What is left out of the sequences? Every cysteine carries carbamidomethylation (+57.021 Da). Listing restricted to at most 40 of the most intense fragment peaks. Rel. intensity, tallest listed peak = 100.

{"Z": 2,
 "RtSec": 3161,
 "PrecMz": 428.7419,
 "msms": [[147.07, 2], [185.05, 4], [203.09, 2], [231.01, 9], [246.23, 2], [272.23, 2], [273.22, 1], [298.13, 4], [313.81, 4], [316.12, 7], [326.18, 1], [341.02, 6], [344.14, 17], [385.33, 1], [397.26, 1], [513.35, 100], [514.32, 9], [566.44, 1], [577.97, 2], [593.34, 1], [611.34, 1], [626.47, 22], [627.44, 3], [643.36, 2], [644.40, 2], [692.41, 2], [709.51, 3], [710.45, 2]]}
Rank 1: DDIPGIVK
Confidence: 99%
Mods: none; Formula: C38H65N9O13; Calculated mass: 855.4702 Da; Bonds covered: 3 of 7; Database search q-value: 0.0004; Observed mass: 855.469 Da
Ions assigned: 246.23 = y2, 513.35 = y5, 626.47 = y6, 313.81 = y6²⁺, 231.01 = b2, 344.14 = b3, 611.34 = b6, 203.09 = a2, 316.12 = a3, 514.32 = y5 iso1, 627.44 = y6 iso1

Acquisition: Species in the dataset: Mesomycoplasma hyopneumoniae 232 and Mycoplasma feriruminatoris. Experimental condition: strain: 232; material: cells; medium: Hayflick medium without glucose with 0.5% sodium pyruvate; time: 48 h growth. Digestion enzyme: trypsin. Instrument and fragmentation method: LTQ Orbitrap Velos, CID. Low-resolution MS/MS; allow 0.5 m/z on fragment masses.